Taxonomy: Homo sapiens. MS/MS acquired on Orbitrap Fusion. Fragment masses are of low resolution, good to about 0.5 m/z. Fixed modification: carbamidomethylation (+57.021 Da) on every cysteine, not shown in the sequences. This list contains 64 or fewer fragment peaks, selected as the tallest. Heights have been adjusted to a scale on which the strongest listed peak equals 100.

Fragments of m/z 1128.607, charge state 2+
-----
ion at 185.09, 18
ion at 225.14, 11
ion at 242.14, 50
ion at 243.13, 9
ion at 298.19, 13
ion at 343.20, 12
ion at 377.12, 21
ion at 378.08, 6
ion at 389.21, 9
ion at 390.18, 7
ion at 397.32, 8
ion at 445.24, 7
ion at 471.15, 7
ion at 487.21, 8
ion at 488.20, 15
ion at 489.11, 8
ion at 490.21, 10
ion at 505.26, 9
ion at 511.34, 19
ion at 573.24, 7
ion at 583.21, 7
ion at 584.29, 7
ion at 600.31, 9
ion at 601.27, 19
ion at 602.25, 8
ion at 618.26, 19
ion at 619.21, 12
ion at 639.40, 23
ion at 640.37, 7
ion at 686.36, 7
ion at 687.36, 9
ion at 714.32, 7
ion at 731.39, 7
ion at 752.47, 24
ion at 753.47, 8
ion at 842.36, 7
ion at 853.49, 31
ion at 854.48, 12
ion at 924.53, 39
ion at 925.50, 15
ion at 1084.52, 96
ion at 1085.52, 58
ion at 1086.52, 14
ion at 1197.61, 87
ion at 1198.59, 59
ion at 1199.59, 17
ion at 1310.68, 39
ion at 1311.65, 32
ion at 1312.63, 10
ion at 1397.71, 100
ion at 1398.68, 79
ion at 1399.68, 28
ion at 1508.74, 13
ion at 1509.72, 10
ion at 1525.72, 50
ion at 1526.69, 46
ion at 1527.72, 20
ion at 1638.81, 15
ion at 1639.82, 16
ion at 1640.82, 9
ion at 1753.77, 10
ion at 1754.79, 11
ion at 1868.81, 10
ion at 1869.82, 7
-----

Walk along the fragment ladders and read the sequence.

Charge 2+ and m/z 1128.607 put the neutral mass of the precursor at 2255.199 Da.

y series, read from the C-terminus, starting from water plus a proton (19.018):
y(n) 185.09: +166.07 = a gap that this step does not resolve
y(n) 298.19: +113.10 = L/I
y(n) 397.32: +99.13 = V
y(n) 511.34: +114.02 = N
y(n) 639.40: +128.06 = K/Q
y(n) 752.47: +113.07 = L/I
y(n) 853.49: +101.02 = T
y(n) 924.53: +71.04 = A
y(n) 1084.52: +159.99 = C(+57.02)
y(n) 1197.61: +113.09 = L/I
y(n) 1310.68: +113.07 = L/I
y(n) 1397.71: +87.03 = S
y(n) 1525.72: +128.01 = K/Q
y(n) 1638.81: +113.09 = L/I
y(n) 1753.77: +114.96 = D
The gap from the last y ion to the whole peptide (MH+) is 502.44, which corresponds to a gap that this step does not resolve

b fragments, read from the N-terminus, starting with one proton (1.007):
b2 242.14: +241.13 = a gap, perhaps K/Q + L/I
b3 389.21: +147.07 = F
b5 618.26: +229.05 = a gap, perhaps D + N, or K/Q + T
b6 731.39: +113.13 = L/I

From b 389.21, y 1753.77 and the neutral mass: 114.23 = N

From these steps alone: [gap 241.13]FNDL(K/Q)SLLCATL(K/Q)NVL[gap 166.07]. Each L may be isoleucine.

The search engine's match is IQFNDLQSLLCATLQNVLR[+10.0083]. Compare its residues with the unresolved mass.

The gap of 241.13 is IQ, calculated 241.143.
The gap of 166.07 is R[+10.0083], calculated 166.109.
The whole peptide comes to 2255.197 Da, against 2255.199 measured.

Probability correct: 0.99
Peak assignments: 1397.71 = y12 | 1084.52 = y9 | 1197.61 = y10 | 1398.68 = y12 M+1 | 1198.59 = y10 M+1 | 1085.52 = y9 M+1 | 1525.72 = y13 | 242.14 = b2 | 1526.69 = y13 M+1 | 924.53 = y8 | 1310.68 = y11 | 1311.65 = y11 M+1 | 853.49 = y7 | 752.47 = y6 | 639.40 = y5 | 618.26 = b5 | 601.27 = b5-17 | 511.34 = y4 | 185.09 = y1 | 1639.82 = y14 M+1 | 1638.81 = y14 | 925.50 = y8 M+1 | 1508.74 = y13-17 | 298.19 = y2 | 854.48 = y7 M+1 | 1754.79 = y15 M+1 | 225.14 = b2-17 | 1509.72 = y13-17 M+1 | 1753.77 = y15 | 389.21 = b3 | 600.31 = b5-18 | 397.32 = y3 | 753.47 = y6 M+1 | 602.25 = b5-17 M+1 | 731.39 = b6 | 640.37 = y5 M+1 | 842.36 = b7-17 | 714.32 = b6-17